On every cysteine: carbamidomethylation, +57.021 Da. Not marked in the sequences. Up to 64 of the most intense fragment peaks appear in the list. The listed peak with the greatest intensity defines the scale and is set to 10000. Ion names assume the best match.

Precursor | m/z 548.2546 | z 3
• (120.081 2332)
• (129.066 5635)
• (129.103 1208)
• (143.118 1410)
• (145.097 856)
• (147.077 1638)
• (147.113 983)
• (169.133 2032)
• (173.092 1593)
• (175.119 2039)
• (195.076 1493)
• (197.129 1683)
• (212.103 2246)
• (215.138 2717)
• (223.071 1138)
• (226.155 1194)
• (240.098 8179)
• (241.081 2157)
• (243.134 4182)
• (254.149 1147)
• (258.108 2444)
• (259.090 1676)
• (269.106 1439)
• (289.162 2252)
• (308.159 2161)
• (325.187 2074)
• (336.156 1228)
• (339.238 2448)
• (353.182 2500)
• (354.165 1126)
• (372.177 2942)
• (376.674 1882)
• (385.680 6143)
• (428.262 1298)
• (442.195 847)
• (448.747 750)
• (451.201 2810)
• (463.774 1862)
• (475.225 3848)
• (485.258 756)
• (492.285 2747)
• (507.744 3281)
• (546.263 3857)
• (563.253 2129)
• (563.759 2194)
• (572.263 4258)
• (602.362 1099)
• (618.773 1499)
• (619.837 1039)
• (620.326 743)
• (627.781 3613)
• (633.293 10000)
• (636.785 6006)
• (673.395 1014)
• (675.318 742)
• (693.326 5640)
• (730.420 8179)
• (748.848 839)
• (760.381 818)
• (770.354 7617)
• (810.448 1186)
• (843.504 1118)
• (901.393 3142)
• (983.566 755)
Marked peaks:
y1 +R	175.119
y3 +GG	289.162
y5 +GE	475.225
y6 +A	546.263
y7 +S	633.293
y8 +H	770.354
y8^2	385.680
y9 +M	901.393
y9^2	451.201
y10^2 +L	507.744
y11^2 +E	572.263
y12^2 +E	636.785
y13^2 +L	693.326
b2 +EQ	258.108
y8-H2O^2	376.674
y9-H2O^2	442.195
y11-H2O^2	563.253
y12-H2O^2	627.781
y14-NH3^2	748.848
b2-H2O	240.098
b2-NH3	241.081
b3-H2O	353.182
b3-NH3	354.165
internal AG	129.066
internal LE-CO	215.138
internal LE	243.134
internal EE	259.090
internal MH	269.106
internal LEE	372.177
internal LEEL	485.258
y11-H2O^2+i	563.759
Candidate: EQLEELMHSAGEGGR
Estimated confidence: near certain, 99%
Modified residues: none | Formula: C66H107N21O26S | Calculated monoisotopic mass: 1641.7417 Da | Share of listed intensity explained: 67% | Bonds covered: 11 of 14 | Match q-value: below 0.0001

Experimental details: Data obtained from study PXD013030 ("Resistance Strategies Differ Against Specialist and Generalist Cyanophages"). Conditions of this sample: organism: Synechococcus; treatment: cyanophage infection. The digestion used trypsin. The instrument was Q Exactive, and the fragmentation method was HCD.